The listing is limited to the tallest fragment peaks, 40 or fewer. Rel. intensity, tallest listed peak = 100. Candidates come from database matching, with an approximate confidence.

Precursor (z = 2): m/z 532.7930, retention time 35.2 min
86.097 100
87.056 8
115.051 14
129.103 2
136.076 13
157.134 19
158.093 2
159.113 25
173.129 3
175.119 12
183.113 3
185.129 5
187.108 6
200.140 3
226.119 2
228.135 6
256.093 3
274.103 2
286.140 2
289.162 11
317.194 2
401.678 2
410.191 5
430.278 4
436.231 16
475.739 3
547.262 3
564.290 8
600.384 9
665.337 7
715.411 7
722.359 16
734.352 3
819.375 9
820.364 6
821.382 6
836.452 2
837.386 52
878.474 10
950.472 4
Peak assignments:
175.119,y1
317.194,y3
430.278,y4
600.384,y6
715.411,y7
878.474,y8
187.108,b2
158.093,y1-NH3
159.113,a2
157.134,internal IA-CO
185.129,internal IA
286.140,internal DGL
86.097,L/I immonium
136.076,Y immonium
Proposed peptide: SVYDGLIAAR
Conf.: very strong
Molecular formula: C47H77N13O15; Matched intensity: 52%; Bond coverage: 6 of 9; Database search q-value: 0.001; Protein: Proteasome subunit beta (prcB, A0A0S4KUX8); Location: 265-274; Precursor neutral mass: 1063.571 Da

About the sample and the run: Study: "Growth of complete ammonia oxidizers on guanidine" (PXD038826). Sample from Candidatus Nitrospira inopinata. Protease for the digest: trypsin. Precursors were fragmented using HCD; instrument: Q Exactive HF.